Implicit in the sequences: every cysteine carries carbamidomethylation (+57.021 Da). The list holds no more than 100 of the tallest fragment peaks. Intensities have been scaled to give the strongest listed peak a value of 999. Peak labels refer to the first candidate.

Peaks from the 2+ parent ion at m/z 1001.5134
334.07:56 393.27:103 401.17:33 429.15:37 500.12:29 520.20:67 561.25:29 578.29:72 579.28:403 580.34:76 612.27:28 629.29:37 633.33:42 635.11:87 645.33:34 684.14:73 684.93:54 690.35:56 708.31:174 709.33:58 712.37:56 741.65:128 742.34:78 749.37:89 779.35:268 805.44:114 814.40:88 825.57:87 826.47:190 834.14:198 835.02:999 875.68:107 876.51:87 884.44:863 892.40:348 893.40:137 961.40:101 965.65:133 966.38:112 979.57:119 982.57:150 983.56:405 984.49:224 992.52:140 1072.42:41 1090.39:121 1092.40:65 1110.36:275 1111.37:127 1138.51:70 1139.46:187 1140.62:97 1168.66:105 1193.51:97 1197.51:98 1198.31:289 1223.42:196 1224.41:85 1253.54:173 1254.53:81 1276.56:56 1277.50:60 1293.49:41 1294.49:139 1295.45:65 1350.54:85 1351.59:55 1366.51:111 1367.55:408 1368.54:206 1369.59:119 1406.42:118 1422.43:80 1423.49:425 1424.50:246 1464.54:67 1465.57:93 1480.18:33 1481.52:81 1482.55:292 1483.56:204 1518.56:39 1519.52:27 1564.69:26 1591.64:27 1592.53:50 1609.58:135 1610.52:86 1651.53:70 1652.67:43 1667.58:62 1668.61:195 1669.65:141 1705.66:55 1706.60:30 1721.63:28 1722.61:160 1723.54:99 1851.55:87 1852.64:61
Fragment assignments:
* 393.27 = y3 +LEK[Label:2H(4)]
* 579.28 = y4 +W
* 708.31 = y5 +E
* 779.35 = y6 +A
* 892.40 = y7 +L
* 1139.46 = y9 +K[Label:2H(4)]D
* 1253.54 = y10 +N
* 1367.55 = y11 +N
* 684.14 = y11^2+
* 1482.55 = y12 +D
* 741.65 = y12^2+
* 1668.61 = y13 +W
* 835.02 = y13^2+
* 884.44 = y14^2+ +V
* 334.07 = b3 +AYV
* 520.20 = b4 +W
* 635.11 = b5 +D
* 749.37 = b6 +N
* 1110.36 = b9 +NK[Label:2H(4)]D
* 1223.42 = b10 +L
* 1294.49 = b11 +A
* 1423.49 = b12 +E
* 1609.58 = b13 +W
* 805.44 = b13^2+
* 1722.61 = b14 +L
* 1851.55 = b15 +E
* 690.35 = y5-H2O
* 1350.54 = y11-NH3
* 1464.54 = y12-H2O
* 1465.57 = y12-NH3
* 1651.53 = y13-NH3
* 1092.40 = b9-H2O
* 1276.56 = b11-H2O
* 1277.50 = b11-NH3
* 1406.42 = b12-NH3
* 1591.64 = b13-H2O
* 1592.53 = b13-NH3
* 1705.66 = b14-NH3
* 992.52 = p-H2O^2+
* 580.34 = y4 isotope
* 709.33 = y5 isotope
* 893.40 = y7 isotope
* 1111.37 = b9 isotope
* 1140.62 = y9 isotope
* 1224.41 = b10 isotope
* 1254.53 = y10 isotope
* 1295.45 = b11 isotope
* 1351.59 = y11-NH3 isotope
* 1368.54 = y11 isotope
* 1424.50 = b12 isotope
* 1483.56 = y12 isotope
* 1610.52 = b13 isotope
* 1652.67 = y13-NH3 isotope
* 1669.65 = y13 isotope
* 1706.60 = b14-NH3 isotope
* 1723.54 = b14 isotope
* 1852.64 = b15 isotope
Putative peptide: AYVWDNNK[Label:2H(4)]DLAEWLEK[Label:2H(4)]
Assignment confidence: very strong
Modifications: a SILAC label on K8 and a SILAC label on K16; Molecular formula: C92H124[2H]8N22O28; Precursor error: +1.9 ppm; Intensity explained: 70%; Backbone bonds with an ion: 13 of 15; Species: Homo sapiens

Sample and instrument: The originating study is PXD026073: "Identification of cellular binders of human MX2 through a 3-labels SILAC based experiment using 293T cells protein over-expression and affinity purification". The sample was prepared from Homo sapiens. SILAC-labelled 293T cells transfected with tagged constructs; streptavidin affinity purification; pooled samples on SDS-PAGE, in-gel trypsin digestion; nanoLC C18 reversed phase, Orbitrap Velos Pro, data-dependent Top20 CID. Sample conditions: strain: 293T; material: cell lysate; extract: streptavidin affinity purification. Digested with trypsin. Instrument for these spectra: LTQ Orbitrap Velos. Low-resolution MS/MS; allow 0.5 m/z on fragment masses.